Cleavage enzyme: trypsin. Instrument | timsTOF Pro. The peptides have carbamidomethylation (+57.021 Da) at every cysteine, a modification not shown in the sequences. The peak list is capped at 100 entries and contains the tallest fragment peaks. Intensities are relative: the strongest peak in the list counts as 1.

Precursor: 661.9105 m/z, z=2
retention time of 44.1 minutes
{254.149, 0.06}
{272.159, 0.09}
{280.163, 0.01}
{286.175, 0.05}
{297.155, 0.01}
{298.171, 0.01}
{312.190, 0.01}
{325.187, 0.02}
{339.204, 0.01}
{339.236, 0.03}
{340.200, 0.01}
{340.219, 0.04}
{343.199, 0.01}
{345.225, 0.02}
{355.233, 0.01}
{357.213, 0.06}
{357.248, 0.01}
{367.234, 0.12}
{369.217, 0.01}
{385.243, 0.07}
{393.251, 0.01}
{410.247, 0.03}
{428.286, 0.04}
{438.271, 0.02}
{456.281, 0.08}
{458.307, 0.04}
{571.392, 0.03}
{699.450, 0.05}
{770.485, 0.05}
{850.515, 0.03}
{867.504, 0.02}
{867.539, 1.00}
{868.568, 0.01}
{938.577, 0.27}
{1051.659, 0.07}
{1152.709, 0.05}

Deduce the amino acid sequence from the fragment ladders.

A precursor at m/z 661.9105 with charge 2+ means a neutral mass of 1321.806 Da.

y series from the C-terminal end, starting value H2O + H+ (19.018):
y? 345.225: +326.207 = an open gap
y? 458.307: +113.082 = L/I
y? 571.392: +113.085 = L/I
y? 699.450: +128.058 = Q
y? 770.485: +71.035 = A
y? 867.539: +97.054 = P
y? 938.577: +71.038 = A
y? 1051.659: +113.082 = L/I
y? 1152.709: +101.050 = T
Subtract the last y ion from the whole peptide (MH+): 170.10 = a gap that could be A + V, or G + L/I

b ladder from the N-terminus, baseline proton = 1.007:
b? 272.159: +271.152 = an open gap
b? 385.243: +113.084 = L/I
b? 456.281: +71.038 = A

These steps get as far as [gap 170.10]TLAPAQLL[gap 326.207], leaving the gaps open. L is written for L/I.

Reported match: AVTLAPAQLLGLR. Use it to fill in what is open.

AV accounts for the 170.10 gap (calc. 170.106).
GLR accounts for the 326.207 gap (calc. 326.207).
The whole peptide comes to 1321.808 Da, against 1321.806 measured.

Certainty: near certain
Annotated peaks: b3-H2O+ 254.149, b3+ 272.159, internal TLA 286.175, internal PAQ 297.155, y3+ 345.225, internal QLL 355.233, a4+ 357.248, b4-H2O+ 367.234, b4+ 385.243, a5+ 428.286, b5-H2O+ 438.271, b5+ 456.281, y4+ 458.307, y5+ 571.392, y6+ 699.450, y7+ 770.485, y8-NH3+ 850.515, y8+ 867.539, y9+ 938.577, y10+ 1051.659, y11+ 1152.709